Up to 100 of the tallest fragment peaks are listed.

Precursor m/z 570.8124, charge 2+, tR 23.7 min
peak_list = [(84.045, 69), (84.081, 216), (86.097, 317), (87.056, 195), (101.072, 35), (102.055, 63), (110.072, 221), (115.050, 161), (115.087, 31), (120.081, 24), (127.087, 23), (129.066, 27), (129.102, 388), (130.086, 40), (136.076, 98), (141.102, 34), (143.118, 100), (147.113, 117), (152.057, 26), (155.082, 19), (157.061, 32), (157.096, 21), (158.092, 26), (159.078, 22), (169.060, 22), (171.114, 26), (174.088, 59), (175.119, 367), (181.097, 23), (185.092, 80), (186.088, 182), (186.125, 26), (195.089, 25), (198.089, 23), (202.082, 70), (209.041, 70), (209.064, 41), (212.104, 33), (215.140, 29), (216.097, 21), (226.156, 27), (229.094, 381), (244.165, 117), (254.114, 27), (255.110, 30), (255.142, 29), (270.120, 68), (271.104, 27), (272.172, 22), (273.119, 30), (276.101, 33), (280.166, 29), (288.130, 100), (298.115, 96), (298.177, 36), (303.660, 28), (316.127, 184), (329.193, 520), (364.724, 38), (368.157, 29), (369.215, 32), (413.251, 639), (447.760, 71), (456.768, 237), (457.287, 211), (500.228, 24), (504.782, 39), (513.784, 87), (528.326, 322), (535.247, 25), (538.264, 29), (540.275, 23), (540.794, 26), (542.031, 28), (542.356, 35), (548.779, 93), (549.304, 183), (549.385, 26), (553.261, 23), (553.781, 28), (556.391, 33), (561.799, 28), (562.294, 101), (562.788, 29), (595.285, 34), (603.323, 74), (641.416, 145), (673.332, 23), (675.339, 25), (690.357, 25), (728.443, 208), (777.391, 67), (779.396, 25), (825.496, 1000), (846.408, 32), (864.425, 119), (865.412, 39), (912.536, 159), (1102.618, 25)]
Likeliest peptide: [Carbamyl]-ANSPSLAKPGR, 0.85
Modified residues: carbamylation on the N-terminus; Chemical formula: C47H81N17O16; Error: +4.8 ppm; Intensity explained: 65%; Observed mass: 1139.610 Da; Order not fixed by the main ion series: P9-G10
Marked peaks: y1 +R (175.119) | y3 +PG (329.193) | y4 +K (457.287) | y5 +A (528.326) | y6 +L (641.416) | y7 +S (728.443) | y7^2 (364.724) | y8 +P (825.496) | y8^2 (413.251) | y9 +S (912.536) | y9^2 (456.768) | y10^2 +N (513.784) | b1 +[Carbamyl]-A (115.050) | b2 +N (229.094) | b3 +S (316.127) | y1-NH3 (158.092) | y9-H2O^2 (447.760) | y10-H2O^2 (504.782) | b3-H2O (298.115) | b6-H2O (595.285) | a1 (87.056) | a3 (288.130) | prec-H2O^2 (561.799) | prec-NH3^2 (562.294) | internal PG-CO (127.087) | internal PG (155.082) | internal SP-CO (157.096) | internal NS-CO (174.088) | internal SP (185.092) | internal NS (202.082) | internal KP (226.156) | internal PSL-H2O (280.166) | internal PSL (298.177) | internal PSLA (369.215) | imm(K-NH3) (84.081) | imm(L/I) (86.097)

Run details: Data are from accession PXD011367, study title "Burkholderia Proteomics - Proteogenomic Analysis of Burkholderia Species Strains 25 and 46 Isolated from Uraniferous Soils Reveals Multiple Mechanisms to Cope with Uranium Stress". The material is from Burkholderia sp. H5.7(2011). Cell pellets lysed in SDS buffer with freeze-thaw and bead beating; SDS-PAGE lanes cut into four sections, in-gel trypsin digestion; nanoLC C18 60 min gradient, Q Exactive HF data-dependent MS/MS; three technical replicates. Sample conditions: strain: SRS-46; genome: SAMN08567954; material: cells; treatment: uranyl nitrate; dose: 1000 µM uranium; time: 1 day; medium: 4 M medium with 0.04% yeast extract. Proteins were cut into peptides with trypsin.